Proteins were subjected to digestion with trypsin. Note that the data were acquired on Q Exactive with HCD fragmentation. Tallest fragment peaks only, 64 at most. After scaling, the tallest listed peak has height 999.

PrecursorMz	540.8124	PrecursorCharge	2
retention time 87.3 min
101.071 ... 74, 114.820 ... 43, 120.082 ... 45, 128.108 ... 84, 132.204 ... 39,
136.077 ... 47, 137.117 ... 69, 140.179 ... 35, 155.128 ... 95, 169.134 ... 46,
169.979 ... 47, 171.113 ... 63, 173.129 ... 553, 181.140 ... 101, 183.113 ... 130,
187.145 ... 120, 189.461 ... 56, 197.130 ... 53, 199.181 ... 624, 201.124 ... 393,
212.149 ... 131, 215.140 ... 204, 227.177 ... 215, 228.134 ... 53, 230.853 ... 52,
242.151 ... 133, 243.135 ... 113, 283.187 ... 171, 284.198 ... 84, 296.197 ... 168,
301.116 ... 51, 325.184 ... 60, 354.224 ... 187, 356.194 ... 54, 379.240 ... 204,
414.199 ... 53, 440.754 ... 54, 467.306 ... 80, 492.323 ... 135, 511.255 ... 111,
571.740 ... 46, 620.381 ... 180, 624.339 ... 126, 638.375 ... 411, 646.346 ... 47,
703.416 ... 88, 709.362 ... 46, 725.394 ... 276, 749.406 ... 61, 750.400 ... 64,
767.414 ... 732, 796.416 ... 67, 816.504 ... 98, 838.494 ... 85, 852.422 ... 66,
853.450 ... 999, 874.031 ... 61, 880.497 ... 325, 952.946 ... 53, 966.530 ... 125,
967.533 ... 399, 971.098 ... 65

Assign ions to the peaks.
y1 +K[Label:13C(6)15N(2)] at 155.128; y2 +G at 212.149; y3 +A at 283.187; y4 +A at 354.224; y5 +I at 467.306; y7 +GN at 638.375; y8 +E at 767.414; y9 +I at 880.497; y9++ at 440.754; y10 +S at 967.533; b2 +IS at 201.124; y1-H2O at 137.117; y8-H2O at 749.406; b2-H2O at 183.113; b3-H2O at 296.197; a2 at 173.129; internal IE-CO at 215.140; internal NI at 228.134; internal IE at 243.135; internal EGN at 301.116; internal GNIA at 356.194; internal IEGN at 414.199

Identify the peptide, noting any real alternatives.
ISIEGNIAAGK[Label:13C(6)15N(2)]
ID confidence: almost certain, 99%

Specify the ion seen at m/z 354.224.
The ion y4 accounts for m/z 354.224: the last 4 residues (AAGK), charge 1+.